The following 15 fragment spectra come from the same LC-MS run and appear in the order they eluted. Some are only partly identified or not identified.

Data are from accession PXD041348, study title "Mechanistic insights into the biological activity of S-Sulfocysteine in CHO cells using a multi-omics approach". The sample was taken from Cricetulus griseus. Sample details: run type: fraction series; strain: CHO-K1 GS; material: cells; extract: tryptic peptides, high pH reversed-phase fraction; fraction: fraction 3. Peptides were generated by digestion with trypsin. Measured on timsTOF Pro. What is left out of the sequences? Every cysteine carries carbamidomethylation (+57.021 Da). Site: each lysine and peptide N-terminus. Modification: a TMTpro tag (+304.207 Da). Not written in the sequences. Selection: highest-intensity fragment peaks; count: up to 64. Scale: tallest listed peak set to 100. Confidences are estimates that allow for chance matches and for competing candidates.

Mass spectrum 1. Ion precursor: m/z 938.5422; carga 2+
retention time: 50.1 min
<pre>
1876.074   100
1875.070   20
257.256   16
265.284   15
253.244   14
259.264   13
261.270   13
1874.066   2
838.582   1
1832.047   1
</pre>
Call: KTPCGEGSK
ID confidence: uncertain
Peak annotations:
- 1876.074: precursor

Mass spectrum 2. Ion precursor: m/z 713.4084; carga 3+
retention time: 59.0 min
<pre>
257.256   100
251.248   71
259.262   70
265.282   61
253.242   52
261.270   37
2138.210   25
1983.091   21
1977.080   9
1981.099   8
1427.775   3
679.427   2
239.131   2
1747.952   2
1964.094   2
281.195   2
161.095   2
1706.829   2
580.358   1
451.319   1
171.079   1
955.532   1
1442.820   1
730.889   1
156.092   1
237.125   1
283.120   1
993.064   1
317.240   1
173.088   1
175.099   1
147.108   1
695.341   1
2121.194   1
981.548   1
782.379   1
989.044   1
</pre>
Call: STSDSASSKVEK
ID confidence: probable
Peak annotations:
- 451.319: y1
- 580.358: y2
- 679.427: y3
- 695.341: b4
- 782.379: b5

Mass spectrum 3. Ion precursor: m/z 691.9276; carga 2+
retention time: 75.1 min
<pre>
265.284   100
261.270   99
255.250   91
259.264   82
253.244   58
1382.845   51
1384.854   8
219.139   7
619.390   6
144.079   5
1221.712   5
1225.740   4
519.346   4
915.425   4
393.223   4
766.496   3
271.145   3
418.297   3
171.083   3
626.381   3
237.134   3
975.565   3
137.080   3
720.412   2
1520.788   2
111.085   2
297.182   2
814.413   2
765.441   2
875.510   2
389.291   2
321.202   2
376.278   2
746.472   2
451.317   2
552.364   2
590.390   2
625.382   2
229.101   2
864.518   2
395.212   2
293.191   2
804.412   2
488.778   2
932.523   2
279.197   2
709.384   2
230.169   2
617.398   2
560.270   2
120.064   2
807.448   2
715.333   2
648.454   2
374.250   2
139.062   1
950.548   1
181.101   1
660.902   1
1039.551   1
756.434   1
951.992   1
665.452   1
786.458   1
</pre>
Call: LTNIEGK
ID confidence: probable
Peak annotations:
- 451.317: y1
- 864.518: y5
- 418.297: b1
- 519.346: b2
- 746.472: b4
- 875.510: b5
- 932.523: b6
- 1382.845: precursor

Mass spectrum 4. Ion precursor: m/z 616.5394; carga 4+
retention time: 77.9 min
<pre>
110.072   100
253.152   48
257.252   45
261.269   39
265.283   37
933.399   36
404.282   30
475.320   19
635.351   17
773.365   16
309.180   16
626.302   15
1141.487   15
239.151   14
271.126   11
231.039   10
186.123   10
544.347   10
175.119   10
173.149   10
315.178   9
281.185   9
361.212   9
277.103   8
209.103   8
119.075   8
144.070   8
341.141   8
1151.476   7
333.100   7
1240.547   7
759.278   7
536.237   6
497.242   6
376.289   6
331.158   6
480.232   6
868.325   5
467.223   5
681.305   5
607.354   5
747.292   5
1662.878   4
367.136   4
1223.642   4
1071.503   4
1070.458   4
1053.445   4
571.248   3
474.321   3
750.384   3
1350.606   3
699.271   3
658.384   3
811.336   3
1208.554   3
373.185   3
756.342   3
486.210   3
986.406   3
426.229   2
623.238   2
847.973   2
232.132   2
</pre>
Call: VACNTCNVVAHCFENAHR
ID confidence: secure
Peak annotations:
- 175.119: y1
- 626.302: y5
- 773.365: y6
- 933.399: y7
- 1070.458: y8
- 1141.487: y9
- 571.248: y9^2
- 404.282: b1
- 475.320: b2
- 635.351: b3
- 480.232: y4-NH3
- 756.342: y6-NH3
- 986.406: y16-NH3^2
- 376.289: a1
- 607.354: a3
- 209.103: int(AH)
- 110.072: immonium H

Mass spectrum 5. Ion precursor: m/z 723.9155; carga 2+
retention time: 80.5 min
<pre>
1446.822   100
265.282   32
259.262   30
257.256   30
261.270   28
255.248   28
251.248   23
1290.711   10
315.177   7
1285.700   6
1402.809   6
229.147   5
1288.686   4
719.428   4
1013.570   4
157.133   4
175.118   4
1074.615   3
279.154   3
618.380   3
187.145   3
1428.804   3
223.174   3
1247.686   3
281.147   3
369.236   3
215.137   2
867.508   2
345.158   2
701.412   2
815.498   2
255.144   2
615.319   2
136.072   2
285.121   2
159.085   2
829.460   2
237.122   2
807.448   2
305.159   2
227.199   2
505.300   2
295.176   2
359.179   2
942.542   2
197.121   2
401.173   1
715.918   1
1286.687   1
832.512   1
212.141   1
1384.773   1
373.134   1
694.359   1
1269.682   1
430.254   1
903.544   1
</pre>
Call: EALTLANGTPR
ID confidence: probable
Peak annotations:
- 175.118: y1
- 615.319: y6
- 829.460: y8
- 942.542: y9
- 1013.570: y10
- 505.300: b2
- 618.380: b3
- 719.428: b4
- 832.512: b5
- 903.544: b6
- 1074.615: b8
- 255.144: y2-NH3
- 701.412: b4-H2O
- 1446.822: precursor

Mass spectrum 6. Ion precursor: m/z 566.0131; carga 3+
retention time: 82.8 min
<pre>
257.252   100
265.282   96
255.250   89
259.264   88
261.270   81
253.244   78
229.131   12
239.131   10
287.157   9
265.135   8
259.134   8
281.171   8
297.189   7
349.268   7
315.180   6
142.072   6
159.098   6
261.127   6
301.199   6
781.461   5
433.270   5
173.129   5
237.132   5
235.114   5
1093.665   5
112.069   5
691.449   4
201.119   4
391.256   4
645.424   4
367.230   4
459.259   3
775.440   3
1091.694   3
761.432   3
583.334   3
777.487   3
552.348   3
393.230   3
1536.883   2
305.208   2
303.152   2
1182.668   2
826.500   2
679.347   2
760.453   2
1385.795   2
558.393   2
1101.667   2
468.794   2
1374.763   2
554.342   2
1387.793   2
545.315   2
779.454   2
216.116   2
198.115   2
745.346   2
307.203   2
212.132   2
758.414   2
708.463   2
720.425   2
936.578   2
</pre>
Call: QIVDLDTKR
ID confidence: probable
Peak annotations:
- 708.463: y3
- 936.578: y5
- 468.794: y5^2
- 433.270: b1
- 645.424: b3
- 760.453: b4
- 691.449: y3-NH3

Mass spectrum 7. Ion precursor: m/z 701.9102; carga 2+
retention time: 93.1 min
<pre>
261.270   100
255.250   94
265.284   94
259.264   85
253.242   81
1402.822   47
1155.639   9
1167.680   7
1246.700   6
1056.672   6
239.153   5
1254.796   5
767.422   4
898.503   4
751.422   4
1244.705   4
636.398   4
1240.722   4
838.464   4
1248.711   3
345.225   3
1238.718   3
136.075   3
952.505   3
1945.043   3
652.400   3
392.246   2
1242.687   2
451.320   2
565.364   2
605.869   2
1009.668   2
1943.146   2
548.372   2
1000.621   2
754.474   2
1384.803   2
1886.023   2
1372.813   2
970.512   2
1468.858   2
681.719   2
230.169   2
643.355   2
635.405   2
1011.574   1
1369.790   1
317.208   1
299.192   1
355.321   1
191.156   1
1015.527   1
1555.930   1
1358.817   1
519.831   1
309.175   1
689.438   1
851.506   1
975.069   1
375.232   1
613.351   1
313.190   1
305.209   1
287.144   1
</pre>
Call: SLFDANK
ID confidence: probable
Peak annotations:
- 451.320: y1
- 565.364: y2
- 636.398: y3
- 751.422: y4
- 898.503: y5
- 1011.574: y6
- 392.246: b1
- 652.400: b3
- 767.422: b4
- 838.464: b5
- 952.505: b6
- 1402.822: precursor

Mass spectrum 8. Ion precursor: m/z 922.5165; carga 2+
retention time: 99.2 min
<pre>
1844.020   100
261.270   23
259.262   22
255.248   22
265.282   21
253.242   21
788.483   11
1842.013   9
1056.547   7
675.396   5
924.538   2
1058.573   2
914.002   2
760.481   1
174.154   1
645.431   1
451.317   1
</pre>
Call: IEQIPCYNAK
ID confidence: probable
Peak annotations:
- 451.317: y1
- 1056.547: y6
- 675.396: b3
- 788.483: b4
- 914.002: precursor-NH3^2
- 1844.020: precursor

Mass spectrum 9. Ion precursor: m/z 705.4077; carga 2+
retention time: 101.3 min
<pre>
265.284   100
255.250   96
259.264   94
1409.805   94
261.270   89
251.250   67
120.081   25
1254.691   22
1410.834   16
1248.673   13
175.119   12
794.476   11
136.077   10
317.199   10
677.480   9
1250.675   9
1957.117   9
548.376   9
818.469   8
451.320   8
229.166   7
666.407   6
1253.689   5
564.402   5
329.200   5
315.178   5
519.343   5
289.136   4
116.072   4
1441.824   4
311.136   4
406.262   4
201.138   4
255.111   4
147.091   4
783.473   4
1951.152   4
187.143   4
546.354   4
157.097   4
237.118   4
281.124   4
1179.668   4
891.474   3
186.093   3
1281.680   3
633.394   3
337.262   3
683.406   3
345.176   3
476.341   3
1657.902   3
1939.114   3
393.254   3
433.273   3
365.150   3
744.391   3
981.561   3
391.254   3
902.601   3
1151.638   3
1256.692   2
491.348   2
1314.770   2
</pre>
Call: TLFQIQAER
ID confidence: probable
Peak annotations:
- 175.119: y1
- 744.391: y6
- 891.474: y7
- 406.262: b1
- 519.343: b2
- 666.407: b3
- 794.476: b4
- 491.348: a2
- 1409.805: precursor
- 120.081: immonium F

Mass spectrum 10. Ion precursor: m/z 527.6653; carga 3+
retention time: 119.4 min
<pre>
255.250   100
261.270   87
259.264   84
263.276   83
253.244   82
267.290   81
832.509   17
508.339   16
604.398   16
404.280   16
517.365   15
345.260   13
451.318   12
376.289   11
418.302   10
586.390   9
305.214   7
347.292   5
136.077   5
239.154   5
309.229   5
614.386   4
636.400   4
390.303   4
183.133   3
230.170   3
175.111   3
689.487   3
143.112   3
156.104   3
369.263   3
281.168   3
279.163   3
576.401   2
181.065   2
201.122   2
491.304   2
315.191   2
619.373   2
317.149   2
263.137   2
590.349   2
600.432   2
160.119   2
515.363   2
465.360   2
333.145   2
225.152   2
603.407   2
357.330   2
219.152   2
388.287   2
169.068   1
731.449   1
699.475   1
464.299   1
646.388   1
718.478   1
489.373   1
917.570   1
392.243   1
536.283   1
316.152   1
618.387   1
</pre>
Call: VISLDIQGK
ID confidence: secure
Peak annotations:
- 451.318: y1
- 508.339: y2
- 636.400: y3
- 404.280: b1
- 517.365: b2
- 604.398: b3
- 832.509: b5
- 618.387: y3-H2O
- 619.373: y3-NH3
- 586.390: b3-H2O
- 699.475: b4-H2O
- 376.289: a1
- 489.373: a2
- 576.401: a3
- 305.214: tag ion

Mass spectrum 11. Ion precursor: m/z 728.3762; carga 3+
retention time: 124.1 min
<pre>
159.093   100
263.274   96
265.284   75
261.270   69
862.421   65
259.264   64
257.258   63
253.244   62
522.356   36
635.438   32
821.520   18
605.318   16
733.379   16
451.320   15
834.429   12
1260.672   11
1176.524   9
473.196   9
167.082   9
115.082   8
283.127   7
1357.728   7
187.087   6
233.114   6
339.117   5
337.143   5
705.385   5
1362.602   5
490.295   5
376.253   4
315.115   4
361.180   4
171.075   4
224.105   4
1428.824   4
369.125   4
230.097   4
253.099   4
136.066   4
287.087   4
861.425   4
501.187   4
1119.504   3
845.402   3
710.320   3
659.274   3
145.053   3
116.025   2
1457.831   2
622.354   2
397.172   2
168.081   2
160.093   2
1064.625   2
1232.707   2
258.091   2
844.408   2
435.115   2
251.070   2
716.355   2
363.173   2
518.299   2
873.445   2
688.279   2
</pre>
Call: ANDQEPCGWWLAK
ID confidence: secure
Peak annotations:
- 451.320: y1
- 522.356: y2
- 635.438: y3
- 821.520: y4
- 1064.625: y6
- 376.253: b1
- 490.295: b2
- 605.318: b3
- 733.379: b4
- 862.421: b5
- 1119.504: b7
- 1176.524: b8
- 1362.602: b9
- 716.355: b4-NH3
- 844.408: b5-H2O
- 845.402: b5-NH3
- 705.385: a4
- 834.429: a5
- 501.187: int(PCGW)
- 159.093: immonium W

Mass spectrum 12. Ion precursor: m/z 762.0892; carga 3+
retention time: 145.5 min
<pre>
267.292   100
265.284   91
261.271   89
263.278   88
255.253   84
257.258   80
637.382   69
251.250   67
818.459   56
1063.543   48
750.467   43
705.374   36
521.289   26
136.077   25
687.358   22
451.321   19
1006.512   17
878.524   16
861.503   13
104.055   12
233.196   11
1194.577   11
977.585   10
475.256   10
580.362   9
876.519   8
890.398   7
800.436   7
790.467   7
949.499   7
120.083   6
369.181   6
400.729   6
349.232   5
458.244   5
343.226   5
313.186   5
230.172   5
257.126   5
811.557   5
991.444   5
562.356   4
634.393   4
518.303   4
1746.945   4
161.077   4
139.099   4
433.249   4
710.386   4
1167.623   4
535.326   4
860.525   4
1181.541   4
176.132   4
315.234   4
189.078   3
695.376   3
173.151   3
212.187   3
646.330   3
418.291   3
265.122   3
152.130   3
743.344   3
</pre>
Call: TDPSIMGGMIVQIGEK
ID confidence: secure
Peak annotations:
- 451.321: y1
- 580.362: y2
- 637.382: y3
- 750.467: y4
- 878.524: y5
- 977.585: y6
- 521.289: b2
- 705.374: b4
- 818.459: b5
- 949.499: b6
- 1006.512: b7
- 1063.543: b8
- 1194.577: b9
- 562.356: y2-H2O
- 860.525: y5-H2O
- 861.503: y5-NH3
- 1746.945: y14-NH3
- 687.358: b4-H2O
- 800.436: b5-H2O
- 790.467: a5
- 104.055: immonium M

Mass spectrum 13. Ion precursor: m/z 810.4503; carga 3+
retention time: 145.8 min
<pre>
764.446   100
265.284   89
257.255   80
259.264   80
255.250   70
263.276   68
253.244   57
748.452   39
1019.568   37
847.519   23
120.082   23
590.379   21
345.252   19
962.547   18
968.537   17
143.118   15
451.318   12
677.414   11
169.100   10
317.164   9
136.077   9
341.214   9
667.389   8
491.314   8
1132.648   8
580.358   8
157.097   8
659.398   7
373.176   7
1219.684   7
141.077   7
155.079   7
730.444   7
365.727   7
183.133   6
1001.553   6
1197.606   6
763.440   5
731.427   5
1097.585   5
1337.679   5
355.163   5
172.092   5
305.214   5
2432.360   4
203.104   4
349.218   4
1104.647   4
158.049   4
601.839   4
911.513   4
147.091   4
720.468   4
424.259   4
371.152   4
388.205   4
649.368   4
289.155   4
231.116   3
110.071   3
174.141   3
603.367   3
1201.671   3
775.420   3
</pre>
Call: SVVSAVDGISLEGFPSEK
ID confidence: secure
Peak annotations:
- 451.318: y1
- 580.358: y2
- 667.389: y3
- 764.446: y4
- 911.513: y5
- 968.537: y6
- 1097.585: y7
- 491.314: b2
- 590.379: b3
- 677.414: b4
- 748.452: b5
- 847.519: b6
- 962.547: b7
- 1019.568: b8
- 1132.648: b9
- 1219.684: b10
- 659.398: b4-H2O
- 730.444: b5-H2O
- 1001.553: b8-H2O
- 1201.671: b10-H2O
- 120.082: immonium F
- 305.214: tag ion

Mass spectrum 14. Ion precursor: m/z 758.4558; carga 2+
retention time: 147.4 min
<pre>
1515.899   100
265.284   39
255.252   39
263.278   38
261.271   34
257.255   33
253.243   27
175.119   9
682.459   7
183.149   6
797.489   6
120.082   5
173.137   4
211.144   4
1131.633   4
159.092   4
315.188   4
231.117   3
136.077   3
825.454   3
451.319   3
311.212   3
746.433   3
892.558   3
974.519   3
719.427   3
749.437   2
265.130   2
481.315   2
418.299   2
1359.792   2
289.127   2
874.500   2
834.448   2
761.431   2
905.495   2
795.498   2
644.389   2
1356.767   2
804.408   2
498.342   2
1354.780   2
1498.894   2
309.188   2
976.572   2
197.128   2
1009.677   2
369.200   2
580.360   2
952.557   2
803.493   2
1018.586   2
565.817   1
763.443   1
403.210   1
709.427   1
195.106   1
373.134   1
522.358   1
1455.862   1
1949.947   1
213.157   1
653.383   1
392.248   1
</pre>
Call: SLVDDALPLLR
ID confidence: probable
Peak annotations:
- 175.119: y1
- 498.342: y4
- 682.459: y6
- 797.489: y7
- 392.248: b1
- 719.427: b4
- 834.448: b5
- 905.495: b6
- 1018.586: b7
- 481.315: y4-NH3
- 1515.899: precursor

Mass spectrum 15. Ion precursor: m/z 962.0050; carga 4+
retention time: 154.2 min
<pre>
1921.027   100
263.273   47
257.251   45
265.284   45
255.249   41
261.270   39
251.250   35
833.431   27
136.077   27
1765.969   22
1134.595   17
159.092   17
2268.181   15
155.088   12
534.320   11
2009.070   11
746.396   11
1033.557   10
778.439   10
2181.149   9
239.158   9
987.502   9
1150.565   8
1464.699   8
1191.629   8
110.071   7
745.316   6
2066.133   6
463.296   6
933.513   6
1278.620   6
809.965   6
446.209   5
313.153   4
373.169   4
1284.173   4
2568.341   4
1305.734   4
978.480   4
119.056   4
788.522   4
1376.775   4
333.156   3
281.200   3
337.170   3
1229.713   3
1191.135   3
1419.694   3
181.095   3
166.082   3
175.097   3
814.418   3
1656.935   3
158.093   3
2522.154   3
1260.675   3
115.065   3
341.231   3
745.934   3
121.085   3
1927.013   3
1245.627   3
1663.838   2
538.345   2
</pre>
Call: SAAPDSPGYQWLSDGSGVFEIAEASGVRPGTK
ID confidence: probable
Peak annotations:
- 1305.734: y10
- 1376.775: y11
- 809.965: y13^2
- 1765.969: y14
- 2009.070: y17
- 2066.133: y18
- 1033.557: y18^2
- 2181.149: y19
- 2268.181: y20
- 1134.595: y20^2
- 1191.135: y21^2
- 1284.173: y22^2
- 534.320: b3
- 746.396: b5
- 833.431: b6
- 987.502: b8
- 1150.565: b9
- 1278.620: b10
- 1464.699: b11
- 373.169: int(LSDG)
- 136.077: immonium Y
- 159.092: immonium W
- 1191.629: y21^2 isotope